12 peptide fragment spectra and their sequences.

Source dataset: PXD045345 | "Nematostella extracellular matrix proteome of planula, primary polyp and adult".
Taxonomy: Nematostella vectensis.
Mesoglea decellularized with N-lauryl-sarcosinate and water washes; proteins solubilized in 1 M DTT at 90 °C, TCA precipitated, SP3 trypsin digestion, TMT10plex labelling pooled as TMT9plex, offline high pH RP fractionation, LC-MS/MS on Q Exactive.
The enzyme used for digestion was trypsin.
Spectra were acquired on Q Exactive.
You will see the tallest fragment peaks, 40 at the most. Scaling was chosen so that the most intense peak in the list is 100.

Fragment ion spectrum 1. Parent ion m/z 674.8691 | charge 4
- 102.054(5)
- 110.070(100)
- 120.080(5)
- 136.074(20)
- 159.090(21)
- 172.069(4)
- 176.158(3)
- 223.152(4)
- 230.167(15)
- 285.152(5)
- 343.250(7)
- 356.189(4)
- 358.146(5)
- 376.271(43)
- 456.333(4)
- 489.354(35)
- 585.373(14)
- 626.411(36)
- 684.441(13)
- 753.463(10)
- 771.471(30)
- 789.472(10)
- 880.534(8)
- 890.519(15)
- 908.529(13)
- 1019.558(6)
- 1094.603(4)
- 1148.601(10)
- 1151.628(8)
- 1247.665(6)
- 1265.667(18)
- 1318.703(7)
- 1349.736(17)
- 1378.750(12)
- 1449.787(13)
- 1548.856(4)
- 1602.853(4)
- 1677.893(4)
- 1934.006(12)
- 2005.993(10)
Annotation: y1 (376.27), y2 (489.35), y3 (626.41), y4 (789.47), y5 (890.52), y6 (1019.56), y7 (1148.60), y8 (1247.67), y9 (1318.70), y12 (1602.85), b1 (343.25), b2 (456.33), b3 (585.37), b4 (684.44), b5 (771.47), b6 (908.53), b7 (1094.60), b8 (1151.63), b9 (1265.67), b10 (1378.75), b11 (1449.79), b12 (1548.86), b13 (1677.89), b5-H2O (753.46), a6 (880.53), int GN (172.07), int GNI (285.15), int GNIA (356.19), int WGN (358.15), imm. E (102.05), imm. H (110.07), imm. Y (136.07), imm. W (159.09), whole tag (230.17)
Candidates, best first: {"[TMT6plex]-IIEVSHWGNIAVEETYHIK[TMT6plex]": "high, 99%"}
Mods: a TMT 6/10/11-plex tag on the N-terminus and a TMT 6/10/11-plex tag on K19; Cleavages seen: 18 of 18; Measured neutral mass: 2695.447 Da; Stretches of unproven order: none

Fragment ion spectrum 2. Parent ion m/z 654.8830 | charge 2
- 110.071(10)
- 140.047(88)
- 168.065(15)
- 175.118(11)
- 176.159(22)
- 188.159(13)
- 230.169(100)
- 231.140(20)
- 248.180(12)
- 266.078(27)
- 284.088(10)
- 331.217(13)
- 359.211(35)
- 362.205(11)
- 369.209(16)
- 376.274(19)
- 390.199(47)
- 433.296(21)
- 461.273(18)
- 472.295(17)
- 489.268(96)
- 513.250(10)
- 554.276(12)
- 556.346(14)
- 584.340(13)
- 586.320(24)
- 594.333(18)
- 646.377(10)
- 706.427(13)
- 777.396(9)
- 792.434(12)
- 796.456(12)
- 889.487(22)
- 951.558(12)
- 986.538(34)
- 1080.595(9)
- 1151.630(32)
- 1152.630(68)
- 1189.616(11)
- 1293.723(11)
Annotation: y1 (376.27), y2 (433.30), y5 (706.43), b1 (359.21), b2 (472.30), b5 (777.40), a1 (331.22), whole tag (230.17)
Candidates, best first: {"[TMT6plex]-ELMSSVGK[TMT6plex]": "fairly high, 90%"}
Mods: a TMT 6/10/11-plex tag on the N-terminus and a TMT 6/10/11-plex tag on K8; Cleavages seen: 6 of 7; Measured neutral mass: 1307.751 Da; Stretches of unproven order: none

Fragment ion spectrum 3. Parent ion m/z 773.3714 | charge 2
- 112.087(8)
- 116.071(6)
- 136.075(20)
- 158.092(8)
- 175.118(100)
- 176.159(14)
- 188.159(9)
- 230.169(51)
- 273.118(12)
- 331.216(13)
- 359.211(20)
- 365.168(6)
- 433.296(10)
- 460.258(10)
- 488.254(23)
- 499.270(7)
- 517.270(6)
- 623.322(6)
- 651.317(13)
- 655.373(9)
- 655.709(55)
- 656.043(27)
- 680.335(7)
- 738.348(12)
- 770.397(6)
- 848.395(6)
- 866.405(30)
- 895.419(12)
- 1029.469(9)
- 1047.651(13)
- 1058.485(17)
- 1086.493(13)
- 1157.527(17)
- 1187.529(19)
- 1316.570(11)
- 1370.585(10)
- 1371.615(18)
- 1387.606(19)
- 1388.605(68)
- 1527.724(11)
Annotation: y1 (175.12), y5 (517.27), y6 (680.34), y8 (895.42), y9 (1058.49), y10 (1187.53), b1 (359.21), b2 (488.25), b3 (651.32), b4 (738.35), b5 (866.41), b6 (1029.47), b7 (1086.49), b8 (1157.53), b10 (1371.62), y1-NH3 (158.09), y2-NH3 (273.12), b5-H2O (848.40), a1 (331.22), a3 (623.32), imm. R-NH3 (112.09), imm. Y (136.08), whole tag (230.17)
Candidates, best first: {"[TMT6plex]-EEYSQYGAVDR": "high, 99%"}
Mods: a TMT 6/10/11-plex tag on the N-terminus; Cleavages seen: 9 of 10; Measured neutral mass: 1544.728 Da; Stretches of unproven order: V9-D10

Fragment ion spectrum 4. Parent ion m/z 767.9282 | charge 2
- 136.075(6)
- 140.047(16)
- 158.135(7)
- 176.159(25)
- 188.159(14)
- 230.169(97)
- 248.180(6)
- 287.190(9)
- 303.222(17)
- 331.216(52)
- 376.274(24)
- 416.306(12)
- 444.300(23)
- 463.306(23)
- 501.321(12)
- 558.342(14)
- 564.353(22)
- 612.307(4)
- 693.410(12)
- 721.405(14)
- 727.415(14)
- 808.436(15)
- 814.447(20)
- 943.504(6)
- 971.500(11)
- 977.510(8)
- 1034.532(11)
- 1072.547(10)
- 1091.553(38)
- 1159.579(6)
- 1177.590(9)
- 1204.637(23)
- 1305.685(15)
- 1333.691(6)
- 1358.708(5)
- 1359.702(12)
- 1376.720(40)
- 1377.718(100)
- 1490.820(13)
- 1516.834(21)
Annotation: y1 (376.27), y2 (463.31), y3 (564.35), y4 (727.42), y5 (814.45), y6 (977.51), y7 (1034.53), y8 (1091.55), y9 (1204.64), b1 (331.22), b2 (444.30), b3 (501.32), b4 (558.34), b5 (721.41), b6 (808.44), b7 (971.50), b8 (1072.55), b9 (1159.58), a1 (303.22), a2 (416.31), a5 (693.41), a7 (943.50), imm. Y (136.08), whole tag (230.17)
Candidates, best first: {"[TMT6plex]-TIGGYSYTSK[TMT6plex]": "high, 99%"}
Mods: a TMT 6/10/11-plex tag on the N-terminus and a TMT 6/10/11-plex tag on K10; Cleavages seen: 9 of 9; Measured neutral mass: 1533.842 Da; Stretches of unproven order: none

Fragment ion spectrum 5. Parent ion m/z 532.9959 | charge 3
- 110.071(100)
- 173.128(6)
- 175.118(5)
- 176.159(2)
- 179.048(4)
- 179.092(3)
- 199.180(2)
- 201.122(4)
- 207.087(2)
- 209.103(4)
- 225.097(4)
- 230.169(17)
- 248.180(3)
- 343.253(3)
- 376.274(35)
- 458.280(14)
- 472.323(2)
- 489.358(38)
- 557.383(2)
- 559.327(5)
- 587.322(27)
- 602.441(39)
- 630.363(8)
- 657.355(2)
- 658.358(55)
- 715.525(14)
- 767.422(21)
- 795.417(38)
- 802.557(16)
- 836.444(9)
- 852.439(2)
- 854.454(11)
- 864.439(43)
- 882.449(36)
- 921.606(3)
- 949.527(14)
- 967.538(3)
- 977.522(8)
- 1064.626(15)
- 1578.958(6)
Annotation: y1 (376.27), y2 (489.36), y3 (602.44), y4 (715.53), y5 (802.56), b1 (343.25), b2 (458.28), b3 (587.32), b4 (658.36), b5 (795.42), b6 (882.45), y6-H2O (921.61), b6-H2O (864.44), b7-H2O (977.52), a3 (559.33), a4 (630.36), a5 (767.42), a6 (854.45), int SI-CO (173.13), int SI (201.12), int HS-H2O (207.09), int AH (209.10), int HS (225.10), imm. H (110.07), whole tag (230.17)
Candidates, best first: {"[TMT6plex]-LDEAHSILLK[TMT6plex]": "high, 99%"}
Mods: a TMT 6/10/11-plex tag on the N-terminus and a TMT 6/10/11-plex tag on K10; Cleavages seen: 9 of 9; Measured neutral mass: 1595.966 Da; Stretches of unproven order: none

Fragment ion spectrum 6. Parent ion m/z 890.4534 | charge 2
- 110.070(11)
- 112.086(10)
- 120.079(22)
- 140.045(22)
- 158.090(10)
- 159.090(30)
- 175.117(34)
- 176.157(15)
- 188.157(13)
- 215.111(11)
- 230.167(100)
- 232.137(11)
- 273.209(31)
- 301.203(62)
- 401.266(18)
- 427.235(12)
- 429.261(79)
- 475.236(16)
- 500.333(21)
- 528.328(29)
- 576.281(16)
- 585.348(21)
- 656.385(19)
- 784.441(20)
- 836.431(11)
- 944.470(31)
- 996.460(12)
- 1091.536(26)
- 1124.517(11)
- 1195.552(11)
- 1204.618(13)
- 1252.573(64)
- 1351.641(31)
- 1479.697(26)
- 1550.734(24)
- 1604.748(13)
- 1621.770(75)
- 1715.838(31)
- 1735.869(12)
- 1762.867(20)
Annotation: y1 (175.12), y2 (232.14), y4 (475.24), y5 (576.28), y7 (836.43), y8 (996.46), y9 (1124.52), y10 (1195.55), y11 (1252.57), y12 (1351.64), y13 (1479.70), b1 (301.20), b2 (429.26), b3 (528.33), b4 (585.35), b5 (656.39), b6 (784.44), b7 (944.47), b8 (1091.54), b9 (1204.62), y1-NH3 (158.09), y2-NH3 (215.11), a1 (273.21), a2 (401.27), a3 (500.33), imm. R-NH3 (112.09), imm. F (120.08), imm. W (159.09), whole tag (230.17)
Candidates, best first: {"[TMT6plex]-AQVGAQC[Carbamidomethyl]FITGWGR": "high, 99%"}
Mods: a TMT 6/10/11-plex tag on the N-terminus and carbamidomethylation on C7; Cleavages seen: 12 of 13; Measured neutral mass: 1778.892 Da; Stretches of unproven order: G11-W12

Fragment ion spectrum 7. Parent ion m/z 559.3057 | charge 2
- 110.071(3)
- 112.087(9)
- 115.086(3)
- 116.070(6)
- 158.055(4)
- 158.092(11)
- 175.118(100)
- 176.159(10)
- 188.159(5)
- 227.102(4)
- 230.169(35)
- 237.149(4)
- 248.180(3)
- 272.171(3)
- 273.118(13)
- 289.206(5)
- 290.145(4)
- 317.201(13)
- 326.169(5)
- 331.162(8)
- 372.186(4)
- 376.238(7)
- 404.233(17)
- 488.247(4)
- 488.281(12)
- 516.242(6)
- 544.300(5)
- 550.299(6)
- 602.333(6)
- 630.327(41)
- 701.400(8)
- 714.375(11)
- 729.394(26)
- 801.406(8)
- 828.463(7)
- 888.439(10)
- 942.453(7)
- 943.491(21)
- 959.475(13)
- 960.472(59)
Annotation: y1 (175.12), y2 (290.15), y4 (488.28), y6 (714.38), y7 (801.41), b1 (317.20), b2 (404.23), b4 (630.33), b5 (729.39), b6 (828.46), b7 (943.49), y1-NH3 (158.09), y2-NH3 (273.12), y3-NH3 (372.19), a1 (289.21), a2 (376.24), a4 (602.33), a5 (701.40), prec-H2O++ (550.30), int PE (227.10), int PEV (326.17), imm. R-NH3 (112.09), whole tag (230.17)
Candidates, best first: {"[TMT6plex]-SSPEVVDR": "high, 99%"}
Mods: a TMT 6/10/11-plex tag on the N-terminus; Cleavages seen: 6 of 7; Measured neutral mass: 1116.597 Da; Stretches of unproven order: P3-E4

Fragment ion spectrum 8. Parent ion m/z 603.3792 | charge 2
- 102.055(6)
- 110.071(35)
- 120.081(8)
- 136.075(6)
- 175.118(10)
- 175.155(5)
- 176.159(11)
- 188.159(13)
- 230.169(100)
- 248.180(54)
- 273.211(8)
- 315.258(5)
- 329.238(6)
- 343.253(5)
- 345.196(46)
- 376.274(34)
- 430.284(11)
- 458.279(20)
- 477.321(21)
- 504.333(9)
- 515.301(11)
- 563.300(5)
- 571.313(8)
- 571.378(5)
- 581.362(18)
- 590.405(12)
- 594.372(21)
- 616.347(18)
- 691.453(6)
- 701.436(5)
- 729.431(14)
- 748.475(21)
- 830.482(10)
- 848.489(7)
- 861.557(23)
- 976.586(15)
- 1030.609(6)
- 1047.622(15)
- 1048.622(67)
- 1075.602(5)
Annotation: y1 (376.27), y2 (477.32), y3 (590.41), y4 (691.45), y5 (748.48), y6 (861.56), b1 (345.20), b2 (458.28), b3 (515.30), b4 (616.35), b5 (729.43), b6 (830.48), a2 (430.28), a5 (701.44), prec-H2O++ (594.37), whole tag (230.17)
Candidates, best first: {"[TMT6plex]-DLGTLTK[TMT6plex]": "high, 99%"}
Mods: a TMT 6/10/11-plex tag on the N-terminus and a TMT 6/10/11-plex tag on K7; Cleavages seen: 6 of 6; Measured neutral mass: 1204.744 Da; Stretches of unproven order: none

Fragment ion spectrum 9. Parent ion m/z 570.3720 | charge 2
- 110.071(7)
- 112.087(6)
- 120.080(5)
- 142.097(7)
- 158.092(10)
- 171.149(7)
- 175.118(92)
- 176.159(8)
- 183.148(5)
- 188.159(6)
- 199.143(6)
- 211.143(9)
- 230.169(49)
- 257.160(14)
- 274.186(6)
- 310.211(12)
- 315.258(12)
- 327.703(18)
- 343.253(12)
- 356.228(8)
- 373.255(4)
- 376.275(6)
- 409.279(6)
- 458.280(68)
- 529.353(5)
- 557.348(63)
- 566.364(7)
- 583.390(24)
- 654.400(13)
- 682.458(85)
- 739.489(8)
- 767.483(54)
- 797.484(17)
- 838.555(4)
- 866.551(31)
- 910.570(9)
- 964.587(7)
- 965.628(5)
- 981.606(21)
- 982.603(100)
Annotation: y1 (175.12), y2 (274.19), y3 (373.26), y5 (583.39), y6 (682.46), y7 (797.48), b1 (343.25), b2 (458.28), b3 (557.35), b4 (654.40), b5 (767.48), b6 (866.55), b7 (965.63), y1-NH3 (158.09), y2-NH3 (257.16), y3-NH3 (356.23), y5-NH3 (566.36), a1 (315.26), a3 (529.35), a5 (739.49), a6 (838.56), int VV-CO (171.15), int PI-CO (183.15), int VV (199.14), int PI (211.14), int VPI (310.21), int VPIV (409.28), imm. R-NH3 (112.09), whole tag (230.17)
Candidates, best first: {"[TMT6plex]-LDVPIVVR": "high, 99%"}
Mods: a TMT 6/10/11-plex tag on the N-terminus; Cleavages seen: 7 of 7; Measured neutral mass: 1138.729 Da; Stretches of unproven order: none

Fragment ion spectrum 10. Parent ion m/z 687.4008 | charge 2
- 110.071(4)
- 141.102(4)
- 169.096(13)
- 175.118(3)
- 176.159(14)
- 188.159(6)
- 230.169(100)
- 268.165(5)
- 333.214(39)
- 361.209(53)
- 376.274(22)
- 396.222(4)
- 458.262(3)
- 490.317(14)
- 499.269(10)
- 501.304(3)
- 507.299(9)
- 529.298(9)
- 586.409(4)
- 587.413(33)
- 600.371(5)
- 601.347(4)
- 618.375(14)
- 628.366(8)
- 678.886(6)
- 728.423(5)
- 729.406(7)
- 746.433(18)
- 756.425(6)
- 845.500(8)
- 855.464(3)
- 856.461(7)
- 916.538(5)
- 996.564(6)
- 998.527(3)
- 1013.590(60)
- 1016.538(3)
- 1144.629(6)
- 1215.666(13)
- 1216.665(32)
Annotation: y1 (376.27), y2 (490.32), y3 (618.38), y4 (746.43), y5 (845.50), y6 (916.54), y7 (1013.59), y7++ (507.30), b1 (361.21), b2 (458.26), b3 (529.30), b4 (628.37), b5 (756.43), b7 (998.53), y3-NH3 (601.35), y4-H2O (728.42), y4-NH3 (729.41), y7-NH3 (996.56), a1 (333.21), a3 (501.30), a4 (600.37), prec-NH3++ (678.89), int PA-CO (141.10), int PA (169.10), int PAV (268.17), int PAVQ (396.22), whole tag (230.17)
Candidates, best first: {"[TMT6plex]-MPAVQQNK[TMT6plex]": "high, 99%"}
Mods: a TMT 6/10/11-plex tag on the N-terminus and a TMT 6/10/11-plex tag on K8; Cleavages seen: 7 of 7; Measured neutral mass: 1372.787 Da; Stretches of unproven order: none

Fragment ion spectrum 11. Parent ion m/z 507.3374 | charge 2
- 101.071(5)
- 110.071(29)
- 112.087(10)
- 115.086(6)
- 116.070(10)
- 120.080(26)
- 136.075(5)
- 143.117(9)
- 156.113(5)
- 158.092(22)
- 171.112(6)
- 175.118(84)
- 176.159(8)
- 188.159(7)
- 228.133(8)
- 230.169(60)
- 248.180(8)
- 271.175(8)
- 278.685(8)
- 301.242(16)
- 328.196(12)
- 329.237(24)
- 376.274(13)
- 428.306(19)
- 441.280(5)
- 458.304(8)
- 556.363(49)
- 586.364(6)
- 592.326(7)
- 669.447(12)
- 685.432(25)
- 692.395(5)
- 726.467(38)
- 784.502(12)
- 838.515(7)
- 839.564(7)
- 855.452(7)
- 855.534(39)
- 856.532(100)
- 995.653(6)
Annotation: y1 (175.12), y4 (458.30), y5 (586.36), y6 (685.43), b1 (329.24), b2 (428.31), b3 (556.36), b4 (669.45), b5 (726.47), y1-NH3 (158.09), y2-NH3 (271.18), y3-NH3 (328.20), y4-NH3 (441.28), a1 (301.24), int IG-CO (143.12), int IG (171.11), int VQ (228.13), imm. Q (101.07), imm. R-NH3 (112.09), whole tag (230.17)
Candidates, best first: {"[TMT6plex]-VVQIGLR": "high, 99%"}
Mods: a TMT 6/10/11-plex tag on the N-terminus; Cleavages seen: 6 of 6; Measured neutral mass: 1012.660 Da; Stretches of unproven order: none

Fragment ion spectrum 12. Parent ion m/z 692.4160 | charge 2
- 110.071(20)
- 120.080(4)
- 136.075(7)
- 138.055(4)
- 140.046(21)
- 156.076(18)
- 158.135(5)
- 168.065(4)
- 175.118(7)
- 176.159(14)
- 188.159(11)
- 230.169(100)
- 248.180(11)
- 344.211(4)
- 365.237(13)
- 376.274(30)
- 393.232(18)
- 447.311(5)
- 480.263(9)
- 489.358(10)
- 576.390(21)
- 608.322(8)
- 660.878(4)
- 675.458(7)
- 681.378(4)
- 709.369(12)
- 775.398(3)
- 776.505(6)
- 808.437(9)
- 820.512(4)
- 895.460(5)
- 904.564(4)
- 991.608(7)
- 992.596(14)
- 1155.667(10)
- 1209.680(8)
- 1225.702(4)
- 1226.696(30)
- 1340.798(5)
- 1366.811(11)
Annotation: y1 (376.27), y2 (489.36), y3 (576.39), y4 (675.46), y5 (776.51), y6 (904.56), b1 (393.23), b2 (480.26), b3 (608.32), b4 (709.37), b5 (808.44), a1 (365.24), a4 (681.38), imm. Y (136.08), whole tag (230.17)
Candidates, best first: {"[TMT6plex]-YSQTVSLK[TMT6plex]": "high, 99%"}
Mods: a TMT 6/10/11-plex tag on the N-terminus and a TMT 6/10/11-plex tag on K8; Cleavages seen: 7 of 7; Measured neutral mass: 1382.817 Da; Stretches of unproven order: none